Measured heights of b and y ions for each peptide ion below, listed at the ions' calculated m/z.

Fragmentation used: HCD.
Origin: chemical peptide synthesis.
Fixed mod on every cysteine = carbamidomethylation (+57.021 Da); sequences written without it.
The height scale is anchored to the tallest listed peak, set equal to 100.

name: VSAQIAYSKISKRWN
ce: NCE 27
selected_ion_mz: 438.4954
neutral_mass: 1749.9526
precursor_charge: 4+
peak_mz: [626.844,683.385,591.325,747.415,509.793,551.302,690.368,133.061,386.203,187.108,803.452,522.291,499.287,466.277,498.612,418.231,402.230,455.926,1018.579,394.552]
relInt: [100,99,73,40,29,23,21,16,15,15,15,9,9,7,6,6,4,4,2,2]
assignment: ["y10 2+","y11 2+","y9 2+","y12 2+","y8 2+","y14 3+","y5","y1","b4","b2","y6","y13 3+","b5","y7 2+","y12 3+","y10 3+","y6 2+","y11 3+","y8","y9 3+"]

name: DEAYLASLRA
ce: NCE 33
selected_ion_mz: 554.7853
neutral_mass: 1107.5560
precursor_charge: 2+
peak_mz: [245.077,316.114,517.309,630.393,793.457,864.494,446.272,479.177,359.240,246.156,397.232,592.261,315.700,510.261]
relInt: [100,70,68,67,38,29,28,8,5,4,1,1,1,1]
assignment: ["b2","b3","y5","y6","y7","y8","y4","b4","y3","y2","y7 2+","b5","y6 2+","b9 2+"]

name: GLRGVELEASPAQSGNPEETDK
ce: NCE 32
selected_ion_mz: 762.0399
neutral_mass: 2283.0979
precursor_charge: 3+
peak_mz: [1012.542,718.325,976.422,854.473,636.789,889.390,925.510,1272.570,612.346,1175.517,725.430,363.187,1180.632,1104.480,147.113,492.230,832.368,262.140,1359.602,427.740,680.305,327.214,698.365,359.666]
relInt: [100,92,63,54,53,37,35,35,26,23,23,20,17,17,15,15,11,10,7,7,7,6,5,4]
assignment: ["b10","y6","y9","b8","y12 2+","y8","b9","y12","b6","y11","b7","y3","b12","y10","y1","y4","y7","y2","y13","b8 2+","y13 2+","b3","b14 2+","y6 2+"]

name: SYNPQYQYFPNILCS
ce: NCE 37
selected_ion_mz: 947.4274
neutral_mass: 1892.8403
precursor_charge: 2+
peak_mz: [266.081,251.103,365.146,703.344,379.165,753.320,1044.442,590.257,1191.510,881.379,850.413,462.198,106.050]
relInt: [100,26,20,18,9,9,7,6,5,5,5,4,3]
assignment: ["y2","b2","b3","y6","y3","b6","b8","b5","b9","b7","y7","b4","y1"]

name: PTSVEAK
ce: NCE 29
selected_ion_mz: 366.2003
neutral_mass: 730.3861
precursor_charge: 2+
peak_mz: [634.341,218.150,533.293,147.113,347.193,199.108,286.140,446.261,385.208,514.251,585.288]
relInt: [100,78,60,33,25,23,16,14,8,6,1]
assignment: ["y6","y2","y5","y1","y3","b2","b3","y4","b4","b5","b6"]

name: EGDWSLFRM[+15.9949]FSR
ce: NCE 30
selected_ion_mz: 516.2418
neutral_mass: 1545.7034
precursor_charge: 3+
peak_mz: [530.274,486.758,430.216,623.313,680.827,709.338,356.682,175.119,556.255,409.219,262.151,187.071]
relInt: [100,33,26,23,9,8,8,3,2,2,1,1]
assignment: ["y8 2+","y7 2+","y6 2+","y9 2+","y10 2+","y11 2+","y5 2+","y1","y4","y3","y2","b2"]

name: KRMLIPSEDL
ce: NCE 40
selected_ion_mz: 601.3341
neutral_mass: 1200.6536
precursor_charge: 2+
peak_mz: [642.412,529.328,132.102,247.129,1070.566,560.256,285.203,416.244,955.539,826.497,535.787]
relInt: [100,71,59,46,22,21,16,16,16,8,6]
assignment: ["b5","b4","y1","y2","b9","y5","b2","b3","b8","b7","b9 2+"]

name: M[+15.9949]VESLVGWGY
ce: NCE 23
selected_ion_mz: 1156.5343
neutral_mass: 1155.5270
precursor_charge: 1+
peak_mz: [675.338,918.439,732.360,975.460,576.270,581.272,376.154,694.356,781.388,463.186,910.430,247.111,425.182,482.203,1009.499]
relInt: [100,96,43,40,33,19,14,10,10,9,9,5,4,2,2]
assignment: ["b6","b8","b7","b9","b5","y5","b3","y6","y7","b4","y8","b2","y3","y4","y9"]

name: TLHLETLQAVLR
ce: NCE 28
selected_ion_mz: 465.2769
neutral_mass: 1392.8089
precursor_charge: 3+
peak_mz: [458.309,586.367,695.372,387.271,465.274,465.282,594.325,288.203,175.119,352.198,808.456,468.761,348.190,404.732,215.139,293.687]
relInt: [100,72,57,32,31,31,21,18,14,12,11,6,6,6,5,5]
assignment: ["y4","y5","b6","y3","y8 2+","b4","b5","y2","y1","b3","b7","b8 2+","b6 2+","b7 2+","b2","y5 2+"]

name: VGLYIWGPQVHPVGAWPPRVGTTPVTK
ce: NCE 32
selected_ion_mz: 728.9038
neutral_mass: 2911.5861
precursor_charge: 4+
peak_mz: [790.095,789.762,727.736,831.970,270.181,708.729,248.160,900.499,827.457,433.245,147.113,157.097,881.811,576.840,1184.639,1091.100,444.282,1152.674,732.408,546.329,1014.541,733.909,1062.589,783.444,1184.140,752.409,600.669]
relInt: [100,67,56,47,36,31,28,27,23,20,20,12,10,10,8,8,8,8,7,5,5,5,4,4,4,4,3]
assignment: ["b22 3+","y22 3+","y21 3+","y16 2+","b3","y20 3+","y2","y17 2+","y23 3+","b4","y1","b2","y24 3+","y11 2+","b22 2+","y21 2+","y4","y11","b6","b5","b9","y14 2+","y20 2+","y15 2+","y22 2+","b14 2+","y17 3+"]

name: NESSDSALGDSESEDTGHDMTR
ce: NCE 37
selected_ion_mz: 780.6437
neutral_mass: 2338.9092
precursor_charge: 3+
peak_mz: [817.362,244.093,1148.464,716.314,407.207,1536.587,932.389,522.234,1061.432,1364.538,175.119,1277.506,659.293,768.797,276.167,682.773,331.125,574.735,1479.565,740.286,825.339,466.698,533.184,1649.671,358.661]
relInt: [100,84,78,63,62,49,49,46,35,34,29,26,25,20,16,15,15,14,14,10,9,8,8,7,5]
assignment: ["y7","b2","y10","y6","y3","y14","y8","y4","y9","y12","y1","y11","y5","y14 2+","y2","y12 2+","b3","y10 2+","y13","y13 2+","y15 2+","y8 2+","b5","y15","y6 2+"]

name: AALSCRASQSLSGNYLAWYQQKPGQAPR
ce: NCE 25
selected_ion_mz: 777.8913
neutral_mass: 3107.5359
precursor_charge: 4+
peak_mz: [982.492,771.912,715.370,625.342,938.976,951.800,679.852,853.444,989.495,946.464,516.748,1032.489,910.466,1082.550,143.081,783.870,586.812,1145.573,945.457,1039.034,753.437,343.198,343.209,1172.617,922.785,922.789,881.495,616.806,1009.554,1358.696,256.166,1146.580,473.232,817.398,817.412,272.172,1429.734,730.366,702.338,659.329,1232.605,573.290,1013.174,1289.627,377.222,645.317,840.412,175.119,505.281,409.203,1403.670]
relInt: [100,56,56,53,45,39,32,28,27,26,22,21,19,19,16,16,14,13,12,12,11,10,10,10,10,10,9,9,9,9,9,8,8,7,7,6,6,6,5,5,4,3,2,2,2,2,2,2,2,2,2]
assignment: ["y17 2+","y13 2+","y12 2+","y6","y16 2+","y25 3+","y11 2+","y14 2+","y26 3+","b26 3+","b10 2+","b10","y15 2+","y19 2+","b2","b15 2+","y10 2+","b11","b9","y18 2+","y7","b4","y3","y10","b25 3+","y24 3+","y8","b12 2+","y9","y11","b3","y20 2+","b9 2+","b8","y22 3+","y2","y12","b7","b14 2+","b6","b12","b11 2+","y27 3+","b13","y7 2+","b13 2+","b16 2+","y1","y9 2+","b8 2+","b14"]

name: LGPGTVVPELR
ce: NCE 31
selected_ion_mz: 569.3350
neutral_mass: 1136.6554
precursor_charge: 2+
peak_mz: [514.298,484.282,613.367,712.435,870.504,813.483,288.203,512.793,1024.579,967.557,175.119,171.113,325.187,525.303,307.187,624.372,417.246,426.235,268.166,407.245]
relInt: [100,80,74,54,41,31,25,15,8,7,5,4,4,3,2,2,2,2,1,1]
assignment: ["y4","y9 2+","y5","y6","y8","y7","y2","y10 2+","y10","y9","y1","b2","b4","b6","y5 2+","b7","y3","b5","b3","y7 2+"]

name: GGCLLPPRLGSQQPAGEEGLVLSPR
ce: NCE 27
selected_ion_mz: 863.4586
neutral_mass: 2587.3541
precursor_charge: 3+
peak_mz: [1044.563,275.081,388.165,501.249,924.457,1224.658,1101.105,612.833,1056.568,1364.710,359.204,175.119,1115.586,682.859,272.172,741.462,870.504,996.037,571.356,859.936,472.288]
relInt: [100,19,17,15,14,14,14,9,7,6,5,5,4,4,4,3,3,3,3,3,2]
assignment: ["y20 2+","b3","b4","b5","b18 2+","y12","y21 2+","y12 2+","y10","b13","y3","y1","b22 2+","b13 2+","y2","y7","y8","y19 2+","y5","b17 2+","y4"]